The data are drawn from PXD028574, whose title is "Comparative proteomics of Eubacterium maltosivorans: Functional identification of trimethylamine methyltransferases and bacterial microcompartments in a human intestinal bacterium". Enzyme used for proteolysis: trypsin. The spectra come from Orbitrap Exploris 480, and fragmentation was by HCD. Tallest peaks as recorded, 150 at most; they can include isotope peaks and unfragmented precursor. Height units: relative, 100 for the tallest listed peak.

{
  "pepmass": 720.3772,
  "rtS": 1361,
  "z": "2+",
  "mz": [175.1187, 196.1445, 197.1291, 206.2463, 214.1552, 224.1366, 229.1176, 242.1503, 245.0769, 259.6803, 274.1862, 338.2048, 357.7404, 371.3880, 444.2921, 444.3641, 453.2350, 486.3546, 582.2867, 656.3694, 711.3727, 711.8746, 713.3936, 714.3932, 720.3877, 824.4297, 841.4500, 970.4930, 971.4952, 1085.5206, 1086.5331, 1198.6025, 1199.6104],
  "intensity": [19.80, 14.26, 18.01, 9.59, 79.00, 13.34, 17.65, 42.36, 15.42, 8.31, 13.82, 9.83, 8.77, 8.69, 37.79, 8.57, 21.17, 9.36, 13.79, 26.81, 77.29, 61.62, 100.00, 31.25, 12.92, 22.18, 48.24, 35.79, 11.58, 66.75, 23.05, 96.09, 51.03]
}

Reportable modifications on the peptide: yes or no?
Nope.

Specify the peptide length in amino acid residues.
13 residues in total.

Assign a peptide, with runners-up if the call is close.
QILDEQGPDGLVR
Estimated confidence: 0.99

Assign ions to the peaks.
175.1187 (y1), 274.1862 (y2), 444.2921 (y4), 656.3694 (y6), 713.3936 (y7), 841.4500 (y8), 970.4930 (y9), 1085.5206 (y10), 1198.6025 (y11), 242.1503 (b2), 824.4297 (y8-NH3), 224.1366 (b2-H2O), 338.2048 (b3-NH3), 453.2350 (b4-NH3), 214.1552 (a2), 711.3727 (parent-H2O++), 229.1176 (int LD), 245.0769 (int DE), 711.8746 (parent-H2O++ 13C), 714.3932 (y7 13C), 971.4952 (y9 13C), 1086.5331 (y10 13C), 1199.6104 (y11 13C)

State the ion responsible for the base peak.
Peak m/z 713.3936 -> y7: the last 7 residues (GPDGLVR), charge 1+.

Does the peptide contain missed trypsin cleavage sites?
There are none.

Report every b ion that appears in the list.
b2.

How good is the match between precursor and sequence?
Compared with the calculated m/z (720.3781), the error amounts to -1.2 ppm.